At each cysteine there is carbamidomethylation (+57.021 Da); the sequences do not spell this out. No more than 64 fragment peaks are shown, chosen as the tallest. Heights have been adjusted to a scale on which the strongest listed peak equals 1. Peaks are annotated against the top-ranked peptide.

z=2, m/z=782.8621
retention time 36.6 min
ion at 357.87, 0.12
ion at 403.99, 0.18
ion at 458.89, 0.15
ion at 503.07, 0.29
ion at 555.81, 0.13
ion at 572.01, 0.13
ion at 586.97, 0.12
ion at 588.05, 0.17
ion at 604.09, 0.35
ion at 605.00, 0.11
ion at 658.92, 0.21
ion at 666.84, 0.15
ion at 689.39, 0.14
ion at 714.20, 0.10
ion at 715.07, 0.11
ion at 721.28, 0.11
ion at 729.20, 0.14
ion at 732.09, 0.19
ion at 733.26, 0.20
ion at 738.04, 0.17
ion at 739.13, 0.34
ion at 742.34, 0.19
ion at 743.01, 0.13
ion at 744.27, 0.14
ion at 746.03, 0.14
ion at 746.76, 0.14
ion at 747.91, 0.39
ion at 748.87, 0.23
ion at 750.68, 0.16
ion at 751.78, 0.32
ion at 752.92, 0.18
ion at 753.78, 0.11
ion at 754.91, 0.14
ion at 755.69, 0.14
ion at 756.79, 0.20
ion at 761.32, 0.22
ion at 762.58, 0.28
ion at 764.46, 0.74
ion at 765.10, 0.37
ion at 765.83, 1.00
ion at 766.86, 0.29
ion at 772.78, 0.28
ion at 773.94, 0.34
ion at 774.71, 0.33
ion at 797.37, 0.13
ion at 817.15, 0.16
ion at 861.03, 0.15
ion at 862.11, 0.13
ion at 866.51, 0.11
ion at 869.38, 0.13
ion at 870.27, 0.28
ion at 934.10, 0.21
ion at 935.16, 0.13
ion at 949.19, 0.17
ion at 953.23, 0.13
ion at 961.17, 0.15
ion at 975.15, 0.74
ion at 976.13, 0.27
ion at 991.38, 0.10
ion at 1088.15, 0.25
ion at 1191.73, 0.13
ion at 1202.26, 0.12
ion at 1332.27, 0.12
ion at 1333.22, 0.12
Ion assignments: 503.07 is y4; 604.09 is y5; 732.09 is y6; 861.03 is y7; 975.15 is y8; 1088.15 is y9; 1332.27 is y11; 666.84 is y11(2+); 961.17 is b8; 586.97 is y5-17; 715.07 is y6-17; 458.89 is b4-18; 572.01 is b5-18; 773.94 is p-18(2+); 605.00 is y5+i; 976.13 is y8+i
Best match: TMDEINEQTENLK
Assignment confidence: high, 99%
Modifications: none; Formula: C63H105N17O27S; Bonds covered: 7 of 12; Measured neutral mass: 1563.710 Da

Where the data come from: The enzyme used for digestion was trypsin. Fragmentation by CID. The fragment scans are low resolution (about ±0.5 m/z).